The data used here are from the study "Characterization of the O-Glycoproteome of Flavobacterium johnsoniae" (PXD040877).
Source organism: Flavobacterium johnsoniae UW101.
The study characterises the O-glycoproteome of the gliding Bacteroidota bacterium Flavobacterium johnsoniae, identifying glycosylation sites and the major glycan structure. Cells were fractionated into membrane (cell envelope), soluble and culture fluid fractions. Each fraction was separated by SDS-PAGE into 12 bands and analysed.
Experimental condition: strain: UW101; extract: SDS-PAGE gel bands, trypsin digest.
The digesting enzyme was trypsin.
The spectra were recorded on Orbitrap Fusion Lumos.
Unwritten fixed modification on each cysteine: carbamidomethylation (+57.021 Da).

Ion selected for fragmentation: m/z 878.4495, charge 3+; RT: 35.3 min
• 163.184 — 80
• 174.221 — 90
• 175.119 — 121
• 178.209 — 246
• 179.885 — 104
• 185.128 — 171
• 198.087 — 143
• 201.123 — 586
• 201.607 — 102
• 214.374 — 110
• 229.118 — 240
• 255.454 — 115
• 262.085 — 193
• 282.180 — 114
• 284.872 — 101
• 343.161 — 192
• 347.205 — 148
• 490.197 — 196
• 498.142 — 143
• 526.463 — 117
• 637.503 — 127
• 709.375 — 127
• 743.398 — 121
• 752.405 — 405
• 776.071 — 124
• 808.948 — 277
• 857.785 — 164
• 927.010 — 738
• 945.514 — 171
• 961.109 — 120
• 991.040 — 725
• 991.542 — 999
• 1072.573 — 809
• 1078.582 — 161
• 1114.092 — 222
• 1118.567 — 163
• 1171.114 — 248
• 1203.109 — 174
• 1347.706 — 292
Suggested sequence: DINM[Oxidation]YQVHIRPFSASGNLAGVTAR
Estimated probability: 90%
Alternative assignments: none in contention
Modified residues: oxidation on M4 | Monoisotopic mass: 2632.3180 Da | Precursor mass error: +3.3 ppm | Bonds covered: 11 of 23 | Neutral mass: 2632.327 Da
Peaks accounted for: 175.12 = y1, 185.13 = int(LA), 201.12 = a2, 229.12 = b2, 262.09 = int(NM[Oxidation]), 343.16 = b3, 347.21 = y3, 490.20 = b4, 743.40 = y15-H2O++, 752.41 = y15++, 808.95 = y16++, 927.01 = y18++, 945.51 = y10, 991.04 = y19++, 991.54 = y19++ isotope, 1072.57 = y20++, 1171.11 = y22-CH4SO++, 1203.11 = y22++, 1347.71 = y14